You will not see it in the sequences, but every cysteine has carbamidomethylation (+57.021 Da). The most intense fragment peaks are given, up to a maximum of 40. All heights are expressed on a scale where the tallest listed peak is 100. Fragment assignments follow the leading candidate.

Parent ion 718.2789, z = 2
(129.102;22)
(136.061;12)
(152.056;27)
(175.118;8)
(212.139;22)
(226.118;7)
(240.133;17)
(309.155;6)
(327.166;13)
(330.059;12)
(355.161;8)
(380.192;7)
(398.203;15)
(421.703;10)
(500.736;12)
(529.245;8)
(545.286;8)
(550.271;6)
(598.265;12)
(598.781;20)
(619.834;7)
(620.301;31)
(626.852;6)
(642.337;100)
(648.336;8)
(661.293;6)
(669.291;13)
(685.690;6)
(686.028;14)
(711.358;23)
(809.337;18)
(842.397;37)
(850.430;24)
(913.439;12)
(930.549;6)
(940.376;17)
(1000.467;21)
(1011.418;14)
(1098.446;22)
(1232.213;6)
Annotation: y1 175.118 | y4 545.286 | y5 642.337 | y6 809.337 | y7 940.376 | y8 1011.418 | y9 1098.446 | y6-H3PO4 711.358 | y7-H3PO4 842.397 | y7-H3PO4++ 421.703 | y8-H3PO4 913.439 | y9-H3PO4 1000.467 | y9-H3PO4++ 500.736 | y10-H3PO4++ 550.271 | b3-H3PO4 240.133 | b4-H3PO4 327.166 | b5-H3PO4 398.203 | b6-H3PO4 529.245 | precursor-H3PO4++ 669.291
Leading candidate: AS(ph)VSAMS(ph)PPLCR (99%)
Formula: C52H92N16O23P2S2; Monoisotopic mass: 1434.5438 Da; Measured neutral mass: 1434.543 Da

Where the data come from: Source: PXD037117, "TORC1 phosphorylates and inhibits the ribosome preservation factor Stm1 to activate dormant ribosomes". Species in the dataset: Saccharomyces cerevisiae and Homo sapiens. Experimental condition: extract: phosphopeptides (Fe(III)-IMAC enrichment). Note that the instrument was Orbitrap Fusion Lumos.